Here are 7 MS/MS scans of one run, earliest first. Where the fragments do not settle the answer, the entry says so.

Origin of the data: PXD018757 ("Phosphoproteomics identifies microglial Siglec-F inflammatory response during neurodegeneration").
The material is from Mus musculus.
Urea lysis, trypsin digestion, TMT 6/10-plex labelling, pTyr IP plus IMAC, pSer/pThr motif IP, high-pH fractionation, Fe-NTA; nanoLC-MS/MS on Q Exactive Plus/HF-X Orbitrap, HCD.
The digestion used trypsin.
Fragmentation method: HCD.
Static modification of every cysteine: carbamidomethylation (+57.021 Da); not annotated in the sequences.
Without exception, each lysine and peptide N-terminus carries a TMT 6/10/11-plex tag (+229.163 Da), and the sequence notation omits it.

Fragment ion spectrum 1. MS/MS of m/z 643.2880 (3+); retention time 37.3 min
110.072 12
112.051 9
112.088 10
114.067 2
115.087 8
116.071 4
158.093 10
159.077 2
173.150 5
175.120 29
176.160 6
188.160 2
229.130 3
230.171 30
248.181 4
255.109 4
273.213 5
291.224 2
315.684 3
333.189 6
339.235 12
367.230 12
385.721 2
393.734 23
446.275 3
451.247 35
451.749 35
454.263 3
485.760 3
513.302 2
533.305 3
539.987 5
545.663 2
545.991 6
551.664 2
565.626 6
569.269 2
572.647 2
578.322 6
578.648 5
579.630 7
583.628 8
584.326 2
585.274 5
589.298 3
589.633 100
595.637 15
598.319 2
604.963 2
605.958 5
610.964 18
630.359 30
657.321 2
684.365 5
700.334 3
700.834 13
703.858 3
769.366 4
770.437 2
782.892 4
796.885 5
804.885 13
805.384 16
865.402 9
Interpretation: HSSGS(ph)M(ox)DDRPSISAR (prob. 0.75) / HSS(ph)GSM(ox)DDRPSISAR (prob. 0.20)
Peak identities, taking the likeliest candidate: 451.749 is y8^2+i | 451.247 is y8^2 | 630.359 is y6 | 230.171 is intact tag | 175.120 is y1 | 393.734 is y7^2 | 367.230 is b1 | 339.235 is a1 | 110.072 is immonium H | 112.088 is immonium R-NH3 | 158.093 is y1-NH3 | 333.189 is y3 | 533.305 is y5 | 454.263 is b2 | 229.130 is y2-NH3 | 446.275 is y4 | 315.684 is y6^2 | 598.319 is b4 | 513.302 is a3

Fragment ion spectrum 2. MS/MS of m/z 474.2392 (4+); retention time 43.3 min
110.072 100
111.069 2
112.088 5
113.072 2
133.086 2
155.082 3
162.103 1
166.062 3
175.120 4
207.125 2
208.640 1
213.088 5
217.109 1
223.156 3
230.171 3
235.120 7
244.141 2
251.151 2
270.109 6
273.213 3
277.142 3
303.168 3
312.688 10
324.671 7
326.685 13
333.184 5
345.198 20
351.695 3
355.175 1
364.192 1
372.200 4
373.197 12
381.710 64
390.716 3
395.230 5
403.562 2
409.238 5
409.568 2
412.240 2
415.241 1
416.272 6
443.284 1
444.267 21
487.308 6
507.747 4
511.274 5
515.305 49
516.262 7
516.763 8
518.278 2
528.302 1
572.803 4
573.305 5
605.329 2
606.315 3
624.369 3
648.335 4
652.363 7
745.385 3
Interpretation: DVAHLGPDPHRQS(ph)R (prob. 0.99)
Peak identities: 110.072 is immonium H | 381.710 is y6-H3PO4^2 | 515.305 is b3 | 444.267 is b2 | 345.198 is b1 | 326.685 is b4^2 | 516.763 is y9-H3PO4^2+i | 652.363 is b4 | 235.120 is internal-PH | 516.262 is y9-H3PO4^2 | 416.272 is a2 | 487.308 is a3 | 270.109 is internal-GPD | 213.088 is internal-PD | 112.088 is immonium R-NH3 | 333.184 is y5-H3PO4^2 | 372.200 is y3-H3PO4 | 572.803 is y10-H3PO4^2 | 175.120 is y1 | 624.369 is a4 | 223.156 is internal-HL-CO | 155.082 is internal-GP | 230.171 is intact tag | 251.151 is internal-HL | 207.125 is internal-PH-CO | 244.141 is y2-H3PO4 | 518.278 is b12^3 | 528.302 is y4-H3PO4

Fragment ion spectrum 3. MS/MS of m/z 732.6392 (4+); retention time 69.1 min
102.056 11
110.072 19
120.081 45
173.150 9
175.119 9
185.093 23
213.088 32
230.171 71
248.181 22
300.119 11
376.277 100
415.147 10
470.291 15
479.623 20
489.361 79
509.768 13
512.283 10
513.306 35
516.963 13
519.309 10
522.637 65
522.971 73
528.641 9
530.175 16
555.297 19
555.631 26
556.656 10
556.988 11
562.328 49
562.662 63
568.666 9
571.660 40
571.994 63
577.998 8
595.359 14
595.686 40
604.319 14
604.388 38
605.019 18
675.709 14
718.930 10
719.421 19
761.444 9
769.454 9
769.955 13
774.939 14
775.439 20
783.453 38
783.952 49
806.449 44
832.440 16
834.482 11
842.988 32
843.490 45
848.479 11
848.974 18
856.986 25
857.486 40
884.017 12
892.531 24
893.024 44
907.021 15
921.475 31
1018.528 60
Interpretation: KRPS(ph)RNQEEFVPDSDDIK (prob. 0.99)
Peak identities: 376.277 is y1 | 489.361 is y2 | 230.171 is intact tag | 1018.528 is y7 | 783.952 is b9-H3PO4^2+i | 120.081 is immonium F | 806.449 is y5 | 857.486 is b10-H3PO4^2+i | 604.388 is y3 | 783.453 is b9-H3PO4^2 | 921.475 is y6 | 555.631 is b9^3+i | 856.986 is b10-H3PO4^2 | 555.297 is b9^3 | 719.421 is y4 | 530.175 is internal-PDSDD | 832.440 is b9^2 | 604.319 is b10^3 | 509.768 is y7^2 | 300.119 is internal-PDS | 102.056 is immonium E | 415.147 is internal-PDSD | 512.283 is b8^3 | 718.930 is b8-H3PO4^2

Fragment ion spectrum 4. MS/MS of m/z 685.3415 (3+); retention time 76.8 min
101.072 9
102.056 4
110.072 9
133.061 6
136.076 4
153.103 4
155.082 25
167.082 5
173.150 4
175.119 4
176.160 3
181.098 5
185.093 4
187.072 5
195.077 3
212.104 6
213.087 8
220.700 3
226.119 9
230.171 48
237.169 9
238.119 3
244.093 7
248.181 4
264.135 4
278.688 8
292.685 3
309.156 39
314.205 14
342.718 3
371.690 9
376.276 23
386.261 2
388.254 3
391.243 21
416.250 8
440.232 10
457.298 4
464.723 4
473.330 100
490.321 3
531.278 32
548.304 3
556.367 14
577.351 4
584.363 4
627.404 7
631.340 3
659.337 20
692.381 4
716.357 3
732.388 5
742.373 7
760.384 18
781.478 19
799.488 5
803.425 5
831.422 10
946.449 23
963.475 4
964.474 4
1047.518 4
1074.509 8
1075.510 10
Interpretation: WDQTADQTPGAT(ph)PK (prob. 0.99)
Peak identities: 473.330 is y2 | 230.171 is intact tag | 531.278 is b2 | 155.082 is internal-PG | 946.449 is b6 | 376.276 is y1 | 391.243 is y6-H3PO4^2 | 659.337 is b3 | 781.478 is y6-H3PO4 | 760.384 is b4 | 314.205 is y4-H3PO4^2 | 556.367 is y3-H3PO4 | 1075.510 is b7+i | 440.232 is y6^2 | 831.422 is b5 | 237.169 is y2^2 | 101.072 is immonium Q | 226.119 is internal-PGA | 416.250 is b1 | 1074.509 is b7 | 278.688 is y3-H3PO4^2 | 244.093 is internal-DQ | 742.373 is b4-H2O | 627.404 is y4-H3PO4 | 187.072 is internal-AD | 732.388 is a4 | 803.425 is a5 | 964.474 is y7-NH3+i | 963.475 is y7-NH3 | 631.340 is a3 | 342.718 is y5-H3PO4^2 | 388.254 is a1

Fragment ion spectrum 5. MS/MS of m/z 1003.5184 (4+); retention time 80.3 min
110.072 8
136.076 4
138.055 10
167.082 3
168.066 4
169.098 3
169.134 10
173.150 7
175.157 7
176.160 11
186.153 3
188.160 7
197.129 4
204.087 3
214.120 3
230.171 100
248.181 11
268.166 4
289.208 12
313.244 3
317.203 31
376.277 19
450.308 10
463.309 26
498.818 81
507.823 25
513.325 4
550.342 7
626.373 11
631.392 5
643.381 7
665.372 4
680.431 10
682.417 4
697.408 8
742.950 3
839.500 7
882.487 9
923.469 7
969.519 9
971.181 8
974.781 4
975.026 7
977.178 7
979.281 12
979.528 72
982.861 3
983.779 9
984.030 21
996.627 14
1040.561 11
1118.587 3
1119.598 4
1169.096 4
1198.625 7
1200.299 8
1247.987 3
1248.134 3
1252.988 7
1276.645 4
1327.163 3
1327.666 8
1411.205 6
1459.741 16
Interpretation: SPVGKS(ph)PPATGSAYGSSQKEESAASGGAAYSK (prob. 0.85) / something unlisted (prob. 0.15)
Peak identities: 230.171 is intact tag | 498.818 is b6-H3PO4^2 | 317.203 is b1 | 463.309 is y2 | 376.277 is y1 | 996.627 is b6-H3PO4 | 289.208 is a1 | 626.373 is y3 | 1040.561 is y9 | 882.487 is y7 | 969.519 is y8 | 697.408 is y4 | 1327.666 is y12 | 1198.625 is y11 | 631.392 is b9-H3PO4^2 | 513.325 is b3 | 136.076 is immonium Y

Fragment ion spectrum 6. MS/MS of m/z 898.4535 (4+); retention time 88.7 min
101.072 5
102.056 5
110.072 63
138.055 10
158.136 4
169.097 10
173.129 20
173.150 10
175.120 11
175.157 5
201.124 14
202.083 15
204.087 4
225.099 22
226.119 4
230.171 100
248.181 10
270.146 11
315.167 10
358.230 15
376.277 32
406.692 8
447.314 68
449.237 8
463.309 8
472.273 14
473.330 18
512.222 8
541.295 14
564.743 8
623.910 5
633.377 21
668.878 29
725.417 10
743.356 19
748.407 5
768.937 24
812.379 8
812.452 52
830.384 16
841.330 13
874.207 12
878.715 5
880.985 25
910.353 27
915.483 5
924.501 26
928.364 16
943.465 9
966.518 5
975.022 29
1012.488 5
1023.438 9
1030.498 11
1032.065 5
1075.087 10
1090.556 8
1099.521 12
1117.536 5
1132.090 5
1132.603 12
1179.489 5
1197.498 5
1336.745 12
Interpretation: QNS(ph)SDSISSLNSITSHSSIGSSKDADAK (prob. 0.90) / QNSS(ph)DSISSLNSITSHSSIGSSKDADAK (prob. 0.10)
Peak identities, taking the likeliest candidate: 230.171 is intact tag | 447.314 is y2 | 110.072 is immonium H | 812.452 is y12^2 | 376.277 is y1 | 975.022 is y15^2 | 668.878 is y9^2 | 910.353 is b6-H2O | 924.501 is y14^2 | 880.985 is y13^2 | 768.937 is y11^2 | 225.099 is internal-SH | 633.377 is y4 | 173.129 is internal-SI-CO | 743.356 is b5-H3PO4 | 928.364 is b6 | 830.384 is b6-H3PO4 | 358.230 is b1 | 202.083 is internal-NS | 201.124 is internal-SI | 472.273 is b2 | 541.295 is b3-H3PO4 | 841.330 is b5 | 1336.745 is y9 | 1030.498 is b8-H3PO4 | 315.167 is internal-SLN | 725.417 is y10^2 | 1075.087 is y17^2 | 1023.438 is b7-H2O | 943.465 is b7-H3PO4 | 966.518 is y15-NH3^2 | 1117.536 is b9-H3PO4 | 748.407 is y5 | 1197.498 is b9-H2O | 1132.090 is y18^2 | 915.483 is y14-H2O^2 | 101.072 is immonium Q

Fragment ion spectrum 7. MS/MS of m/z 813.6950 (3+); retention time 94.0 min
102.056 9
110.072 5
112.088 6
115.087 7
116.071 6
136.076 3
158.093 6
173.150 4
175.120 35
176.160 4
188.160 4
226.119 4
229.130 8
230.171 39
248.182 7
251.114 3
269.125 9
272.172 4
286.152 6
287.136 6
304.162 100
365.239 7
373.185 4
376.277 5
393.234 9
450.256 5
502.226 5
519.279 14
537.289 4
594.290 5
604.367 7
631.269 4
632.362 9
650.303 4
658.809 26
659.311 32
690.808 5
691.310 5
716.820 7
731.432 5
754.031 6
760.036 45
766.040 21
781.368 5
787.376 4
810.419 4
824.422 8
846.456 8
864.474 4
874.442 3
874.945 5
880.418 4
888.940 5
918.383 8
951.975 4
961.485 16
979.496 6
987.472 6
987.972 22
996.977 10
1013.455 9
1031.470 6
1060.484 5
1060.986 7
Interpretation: YGS(ph)IVDDERLSAEEM(ox)DER (prob. 0.95)
Peak identities: 304.162 is y2 | 230.171 is intact tag | 175.120 is y1 | 659.311 is y11-CH4SO^2+i | 658.809 is y11-CH4SO^2 | 961.485 is b7-H3PO4 | 519.279 is b3-H3PO4 | 632.362 is b4-H3PO4 | 393.234 is b1 | 102.056 is immonium E | 846.456 is b6-H3PO4 | 918.383 is y8-CH4SO | 365.239 is a1 | 112.088 is immonium R-NH3 | 158.093 is y1-NH3 | 286.152 is y2-H2O | 287.136 is y2-NH3 | 1031.470 is y9-CH4SO | 691.310 is y11^2+i | 502.226 is y4-CH4SO | 731.432 is b5-H3PO4 | 450.256 is b2 | 690.808 is y11^2 | 631.269 is y5-CH4SO | 136.076 is immonium Y